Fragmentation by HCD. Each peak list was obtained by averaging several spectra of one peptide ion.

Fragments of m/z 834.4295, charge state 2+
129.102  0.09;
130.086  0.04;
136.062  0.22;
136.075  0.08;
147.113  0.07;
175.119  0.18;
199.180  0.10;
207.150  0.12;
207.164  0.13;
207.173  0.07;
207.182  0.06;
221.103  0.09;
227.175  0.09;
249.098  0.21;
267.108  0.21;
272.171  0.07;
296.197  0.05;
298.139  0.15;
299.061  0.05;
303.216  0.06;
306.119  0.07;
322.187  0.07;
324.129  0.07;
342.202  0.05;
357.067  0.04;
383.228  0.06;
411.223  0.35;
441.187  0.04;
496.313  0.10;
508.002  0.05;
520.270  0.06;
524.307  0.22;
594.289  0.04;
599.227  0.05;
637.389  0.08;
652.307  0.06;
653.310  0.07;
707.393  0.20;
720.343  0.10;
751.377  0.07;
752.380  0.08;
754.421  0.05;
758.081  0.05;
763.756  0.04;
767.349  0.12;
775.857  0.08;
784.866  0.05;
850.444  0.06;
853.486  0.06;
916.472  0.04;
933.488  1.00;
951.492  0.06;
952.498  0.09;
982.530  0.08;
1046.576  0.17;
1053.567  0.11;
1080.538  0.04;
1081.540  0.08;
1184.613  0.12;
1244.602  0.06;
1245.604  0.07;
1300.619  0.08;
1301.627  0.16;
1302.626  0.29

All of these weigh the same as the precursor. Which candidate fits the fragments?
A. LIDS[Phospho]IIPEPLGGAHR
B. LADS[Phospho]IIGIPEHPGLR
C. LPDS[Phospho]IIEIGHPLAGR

Candidate A. Ion types: b and y; matched: 6 for A, 1 for B and 2 for C.

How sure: confident, 99%
What each peak is: y1+ at 175.119, y7+ at 707.393, y9+ at 933.488, y10+ at 1046.576, b2+ at 227.175, b3+ at 342.202, b4-H3PO4+ at 411.223, b5-H3PO4+ at 524.307, b6-H3PO4+ at 637.389, a2+ at 199.180